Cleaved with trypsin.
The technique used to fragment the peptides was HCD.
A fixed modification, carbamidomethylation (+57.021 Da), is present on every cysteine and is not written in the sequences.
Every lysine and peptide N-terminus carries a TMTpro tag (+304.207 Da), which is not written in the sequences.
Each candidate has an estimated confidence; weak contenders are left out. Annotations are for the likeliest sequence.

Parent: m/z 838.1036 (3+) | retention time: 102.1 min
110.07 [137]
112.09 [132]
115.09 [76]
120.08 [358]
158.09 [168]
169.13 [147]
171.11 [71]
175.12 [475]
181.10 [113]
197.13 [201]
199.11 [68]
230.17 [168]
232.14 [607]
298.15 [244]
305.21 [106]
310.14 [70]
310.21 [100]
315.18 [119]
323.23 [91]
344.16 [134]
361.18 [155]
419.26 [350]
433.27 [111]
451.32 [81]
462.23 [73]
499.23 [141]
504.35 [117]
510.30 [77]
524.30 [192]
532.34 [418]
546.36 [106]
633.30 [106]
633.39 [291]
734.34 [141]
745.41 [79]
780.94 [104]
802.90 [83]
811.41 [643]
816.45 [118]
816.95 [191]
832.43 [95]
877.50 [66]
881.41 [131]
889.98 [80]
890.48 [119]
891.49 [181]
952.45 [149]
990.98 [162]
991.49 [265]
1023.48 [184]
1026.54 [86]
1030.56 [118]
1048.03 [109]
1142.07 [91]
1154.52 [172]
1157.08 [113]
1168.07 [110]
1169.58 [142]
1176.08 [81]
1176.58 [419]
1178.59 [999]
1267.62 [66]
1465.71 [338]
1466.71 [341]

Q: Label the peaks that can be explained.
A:
175.12 → y1 +R
232.14 → y2 +G
361.18 → y3 +E
181.10 → y3++
462.23 → y4 +T
633.30 → y6 +GN
734.34 → y7 +T
881.41 → y8 +F
952.45 → y9 +A
1023.48 → y10 +A
1154.52 → y11 +M
1267.62 → y12 +I
1465.71 → y14 +PT
811.41 → y15++ +R
990.98 → y18++ +PFD
419.26 → b1 +N
532.34 → b2 +L
891.49 → b5 +PFD
524.30 → b6++ +R
745.41 → b10++
780.94 → b11++ +A
816.45 → b12++ +A
889.98 → b13++ +F
158.09 → y1-NH3
344.16 → y3-NH3
802.90 → y15-NH3++
1030.56 → b6-NH3
504.35 → a2
832.43 → p-NH3+++
171.11 → internal PT-CO
199.11 → internal PT
112.09 → immonium R-NH3
120.08 → immonium F
305.21 → whole tag
816.95 → b12++ iso1
890.48 → b13++ iso1
991.49 → y18++ iso1
1466.71 → y14 iso1

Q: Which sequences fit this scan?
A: NLPFDRPTIMAAFTGNTEGR
Confidence in the match: confident, 99%

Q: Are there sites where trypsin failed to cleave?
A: None present.

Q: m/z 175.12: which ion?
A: At m/z 175.12: y1, corresponding to the last residue (R), charge 1+.

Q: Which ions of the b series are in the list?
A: b1, b2, b5, b6, b10, b11, b12 and b13.

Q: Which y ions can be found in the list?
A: y1, y2, y3, y4, y6, y7, y8, y9, y10, y11, y12, y14, y15 and y18.